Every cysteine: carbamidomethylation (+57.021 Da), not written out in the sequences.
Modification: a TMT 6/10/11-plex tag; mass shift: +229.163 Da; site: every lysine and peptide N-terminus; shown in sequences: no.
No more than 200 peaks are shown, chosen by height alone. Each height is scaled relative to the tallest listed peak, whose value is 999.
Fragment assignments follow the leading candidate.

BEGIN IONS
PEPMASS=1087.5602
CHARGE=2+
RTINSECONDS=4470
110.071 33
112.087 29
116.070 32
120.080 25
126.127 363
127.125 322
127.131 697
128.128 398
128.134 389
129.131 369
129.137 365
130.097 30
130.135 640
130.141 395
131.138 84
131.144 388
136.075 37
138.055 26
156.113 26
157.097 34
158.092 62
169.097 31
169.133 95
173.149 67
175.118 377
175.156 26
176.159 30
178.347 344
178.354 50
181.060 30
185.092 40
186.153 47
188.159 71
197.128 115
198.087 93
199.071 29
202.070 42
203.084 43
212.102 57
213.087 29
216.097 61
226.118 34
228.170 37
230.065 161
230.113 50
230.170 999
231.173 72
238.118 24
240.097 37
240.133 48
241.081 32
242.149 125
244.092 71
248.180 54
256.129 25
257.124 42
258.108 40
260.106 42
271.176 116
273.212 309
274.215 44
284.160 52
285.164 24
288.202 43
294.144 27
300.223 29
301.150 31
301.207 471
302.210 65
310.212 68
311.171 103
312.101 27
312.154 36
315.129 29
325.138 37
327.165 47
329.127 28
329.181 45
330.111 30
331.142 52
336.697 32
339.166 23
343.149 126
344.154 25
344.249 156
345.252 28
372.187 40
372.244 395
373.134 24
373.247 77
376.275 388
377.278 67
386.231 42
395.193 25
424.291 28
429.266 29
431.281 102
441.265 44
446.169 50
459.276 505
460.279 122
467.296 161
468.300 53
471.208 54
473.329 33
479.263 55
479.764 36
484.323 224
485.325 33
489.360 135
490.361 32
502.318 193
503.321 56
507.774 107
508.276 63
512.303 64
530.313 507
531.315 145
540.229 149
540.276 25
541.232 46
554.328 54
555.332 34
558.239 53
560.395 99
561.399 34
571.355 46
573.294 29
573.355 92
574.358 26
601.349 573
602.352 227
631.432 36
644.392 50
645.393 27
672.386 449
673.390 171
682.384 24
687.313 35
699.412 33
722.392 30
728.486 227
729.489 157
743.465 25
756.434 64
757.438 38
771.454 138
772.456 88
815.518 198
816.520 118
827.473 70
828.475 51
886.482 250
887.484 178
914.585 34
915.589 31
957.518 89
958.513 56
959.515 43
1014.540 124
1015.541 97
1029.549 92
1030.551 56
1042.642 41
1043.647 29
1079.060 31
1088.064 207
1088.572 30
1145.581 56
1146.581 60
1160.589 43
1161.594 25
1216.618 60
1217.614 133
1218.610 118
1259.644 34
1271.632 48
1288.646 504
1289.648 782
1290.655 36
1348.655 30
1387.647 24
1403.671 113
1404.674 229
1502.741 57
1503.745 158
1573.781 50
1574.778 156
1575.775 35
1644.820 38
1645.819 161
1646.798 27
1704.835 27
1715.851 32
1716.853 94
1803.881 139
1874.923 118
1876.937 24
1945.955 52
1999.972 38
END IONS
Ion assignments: 112.087 (imm. R-NH3), 126.127 (tag reporter), 127.125 (tag reporter), 127.131 (tag reporter), 128.128 (tag reporter), 128.134 (tag reporter), 129.131 (tag reporter), 129.137 (tag reporter), 130.135 (tag reporter), 130.141 (tag reporter), 131.138 (tag reporter), 131.144 (tag reporter), 157.097 (SP-CO internal), 158.092 (y1-NH3), 169.133 (PV-CO internal), 175.118 (y1), 185.092 (SP internal), 197.128 (PV internal), 198.087 (QS-H2O internal), 203.084 (MA internal), 212.102 (ASA-H2O internal), 216.097 (QS internal), 230.113 (ASA internal), 230.170 (tag ion), 231.173 (tag ion 13C), 242.149 (AAV internal), 244.092 (DAG internal), 257.124 (AGQ internal), 260.106 (AGM internal), 271.176 (y2-NH3), 273.212 (a1), 274.215 (a1 13C), 284.160 (SPV internal), 285.164 (SPV internal 13C), 288.202 (y2), 301.150 (ASAA internal), 301.207 (b1), 302.210 (b1 13C), 310.212 (PVL internal), 331.142 (AGMA internal), 344.154 (AGQS internal), 344.249 (a2), 345.252 (a2 13C), 372.244 (b2), 373.247 (b2 13C), 431.281 (a3), 441.265 (b3-H2O), 459.276 (b3), 460.279 (b3 13C), 467.296 (y4-NH3), 468.300 (y4-NH3 13C), 484.323 (y4), 485.325 (y4 13C), 502.318 (a4), 503.321 (a4 13C), 512.303 (b4-H2O), 530.313 (b4), 531.315 (b4 13C), 554.328 (y5-NH3), 555.332 (y5-NH3 13C), 571.355 (y5), 573.355 (a5), 574.358 (a5 13C), 601.349 (b5), 602.352 (b5 13C), 644.392 (a6), 645.393 (a6 13C), 672.386 (b6), 673.390 (b6 13C), 682.384 (y6-NH3), 699.412 (y6), 743.465 (a7), 756.434 (y7), 757.438 (y7 13C), 771.454 (b7), 772.456 (b7 13C), 827.473 (y8), 828.475 (y8 13C), 886.482 (b8), 887.484 (b8 13C), 957.518 (b9), 958.513 (b9 13C), 959.515 (b9 13C2), 1014.540 (b10), 1015.541 (b10 13C), 1029.549 (y10), 1030.551 (y10 13C), 1079.060 (p-NH3^2), 1145.581 (b11), 1146.581 (b11 13C), 1160.589 (y11), 1161.594 (y11 13C), 1216.618 (b12), 1217.614 (y12), 1218.610 (y12 13C), 1271.632 (y13-NH3), 1288.646 (y13), 1289.648 (y13 13C), 1290.655 (y13 13C2), 1403.671 (y14), 1502.741 (y15), 1573.781 (y16), 1644.820 (y17), 1715.851 (y18)
Proposed sequence: AASAAAVDAGMAMAGQSPVLR [near certain]
Mods: only the fixed ones
Elemental formula: C88[13C]4H157N26[15N]O29S2
Intensity explained: 72%
Cleavages seen: 19 of 20
Observed mass: 2173.106 Da
Order not fixed by the main ion series: P18-V19

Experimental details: Species in the dataset: Homo sapiens and Mus musculus. The sample: material: patient-derived xenograft tumor; clinical group: ER-positive breast cancer; fraction: 05. Digest: trypsin. Spectra were acquired by HCD fragmentation; the instrument was LTQ Orbitrap.